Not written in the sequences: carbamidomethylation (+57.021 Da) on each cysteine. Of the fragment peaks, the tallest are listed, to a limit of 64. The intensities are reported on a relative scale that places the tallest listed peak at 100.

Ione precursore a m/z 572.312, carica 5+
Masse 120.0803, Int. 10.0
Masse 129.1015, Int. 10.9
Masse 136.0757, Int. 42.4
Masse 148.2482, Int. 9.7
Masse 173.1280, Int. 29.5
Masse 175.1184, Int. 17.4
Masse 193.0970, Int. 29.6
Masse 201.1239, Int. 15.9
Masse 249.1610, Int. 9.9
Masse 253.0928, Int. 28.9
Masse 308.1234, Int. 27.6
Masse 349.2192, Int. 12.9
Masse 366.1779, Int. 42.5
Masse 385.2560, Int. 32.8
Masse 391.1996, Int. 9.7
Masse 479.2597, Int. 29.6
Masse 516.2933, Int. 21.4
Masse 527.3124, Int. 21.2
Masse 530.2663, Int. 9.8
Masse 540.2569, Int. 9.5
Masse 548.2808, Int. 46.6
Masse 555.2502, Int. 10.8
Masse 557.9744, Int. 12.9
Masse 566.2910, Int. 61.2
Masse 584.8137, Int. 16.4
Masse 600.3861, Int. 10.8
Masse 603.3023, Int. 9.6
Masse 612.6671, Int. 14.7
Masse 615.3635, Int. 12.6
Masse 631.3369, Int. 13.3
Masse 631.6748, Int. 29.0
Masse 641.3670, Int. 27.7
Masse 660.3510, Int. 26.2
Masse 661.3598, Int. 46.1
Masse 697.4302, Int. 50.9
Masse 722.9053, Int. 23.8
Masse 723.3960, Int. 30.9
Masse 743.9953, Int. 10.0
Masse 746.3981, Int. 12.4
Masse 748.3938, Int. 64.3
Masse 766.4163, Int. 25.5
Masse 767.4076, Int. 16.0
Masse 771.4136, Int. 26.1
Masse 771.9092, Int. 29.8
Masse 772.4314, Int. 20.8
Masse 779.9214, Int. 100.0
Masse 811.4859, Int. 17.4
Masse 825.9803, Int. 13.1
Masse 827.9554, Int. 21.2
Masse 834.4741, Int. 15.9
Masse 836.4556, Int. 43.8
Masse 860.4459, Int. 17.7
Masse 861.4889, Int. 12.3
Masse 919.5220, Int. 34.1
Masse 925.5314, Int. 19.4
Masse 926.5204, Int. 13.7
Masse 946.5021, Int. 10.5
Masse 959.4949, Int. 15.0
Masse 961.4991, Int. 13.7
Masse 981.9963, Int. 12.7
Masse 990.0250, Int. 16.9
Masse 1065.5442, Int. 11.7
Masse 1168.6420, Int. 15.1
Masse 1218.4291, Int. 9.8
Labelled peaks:
136.0757  immonium Y
173.1280  int(LS-CO)
175.1184  y1
201.1239  int(LS)
253.0928  b2
308.1234  int(SGY)
349.2192  y6^2+
366.1779  b3
385.2560  y3
391.1996  int(YIN)
479.2597  b4
527.3124  y9^2+
548.2808  b5-H2O
557.9744  y14^3+
566.2910  b5
584.8137  y10^2+
600.3861  y5
631.3369  y16^3+
631.6748  y16^3+ isotope
641.3670  y11^2+
660.3510  y17^3+
661.3598  b6-H2O
697.4302  y6
722.9053  y12^2+
748.3938  b7-H2O
766.4163  b7
771.4136  y13-NH3^2+
771.9092  y13-NH3^2+ isotope
779.9214  y13^2+
811.4859  y7
827.9554  y14-NH3^2+
836.4556  y14^2+
861.4889  b8-H2O
925.5314  y8
946.5021  y16^2+
990.0250  y17^2+
1168.6420  y10
Interpretation: DHLLSISLSGYINYLDKNNPSKPLR (99%)
Molecular formula: C128H205N35O39
Theoretical neutral mass: 2856.5134 Da
Share of listed intensity explained: 73%
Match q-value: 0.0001
Taxon: Rattus norvegicus
Observed mass: 2856.524 Da
Order not fixed by the main ion series: D1-H2, I6-S7, G10-Y11, S21-K22, P23-L24

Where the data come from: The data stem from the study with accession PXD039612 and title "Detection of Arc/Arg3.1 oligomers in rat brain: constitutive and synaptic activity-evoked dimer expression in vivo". The sample material stems from Rattus norvegicus. enzyme=trypsin. Fragmentation by HCD; spectra measured on Orbitrap Exploris 480.